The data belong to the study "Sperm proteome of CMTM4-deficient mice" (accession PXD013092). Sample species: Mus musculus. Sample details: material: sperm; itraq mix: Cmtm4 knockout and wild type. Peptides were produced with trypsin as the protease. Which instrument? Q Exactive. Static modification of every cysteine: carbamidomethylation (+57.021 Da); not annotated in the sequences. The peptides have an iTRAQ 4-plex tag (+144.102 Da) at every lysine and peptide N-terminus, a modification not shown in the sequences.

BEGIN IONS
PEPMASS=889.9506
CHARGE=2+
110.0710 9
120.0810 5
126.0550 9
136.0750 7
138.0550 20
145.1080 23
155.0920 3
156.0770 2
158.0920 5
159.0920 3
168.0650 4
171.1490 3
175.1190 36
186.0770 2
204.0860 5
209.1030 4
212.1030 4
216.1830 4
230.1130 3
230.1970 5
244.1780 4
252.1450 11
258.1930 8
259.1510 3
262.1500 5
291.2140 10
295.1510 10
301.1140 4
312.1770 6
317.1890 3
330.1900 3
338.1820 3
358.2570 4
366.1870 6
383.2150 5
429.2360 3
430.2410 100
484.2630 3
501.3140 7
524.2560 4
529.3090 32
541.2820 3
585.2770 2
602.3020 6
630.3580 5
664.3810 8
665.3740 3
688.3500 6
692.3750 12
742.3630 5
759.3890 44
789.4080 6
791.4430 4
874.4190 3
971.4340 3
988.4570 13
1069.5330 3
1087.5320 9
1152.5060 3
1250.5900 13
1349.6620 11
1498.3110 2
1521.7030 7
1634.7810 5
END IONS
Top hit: LGDVYVNDAFGTAHR, almost certain, 99%
PTMs: only the fixed ones; Molecular formula: C76[13C]3H119N22[15N]O24; Intensity explained: 75%; Observed mass: 1777.887 Da
Ion assignments: y1 (175.1190); y2 (312.1770); y3 (383.2150); y4 (484.2630); y5 (541.2820); y6 (688.3500); y7 (759.3890); y8 (874.4190); y9 (988.4570); y10 (1087.5320); y11 (1250.5900); y12 (1349.6620); y14 (1521.7030); b1 (258.1930); b3 (430.2410); b4 (529.3090); b5 (692.3750); b6 (791.4430); y1-17 (158.0920); y2-17 (295.1510); y3-17 (366.1870); y5-17 (524.2560); y7-17 (742.3630); y9-17 (971.4340); a1 (230.1970); a4 (501.3140); a5 (664.3810); AH internal (209.1030); GTA-18 internal (212.1030); GTA internal (230.1130); NDA internal (301.1140); imm H (110.0710); imm F (120.0810); imm Y (136.0750); tag ion (145.1080)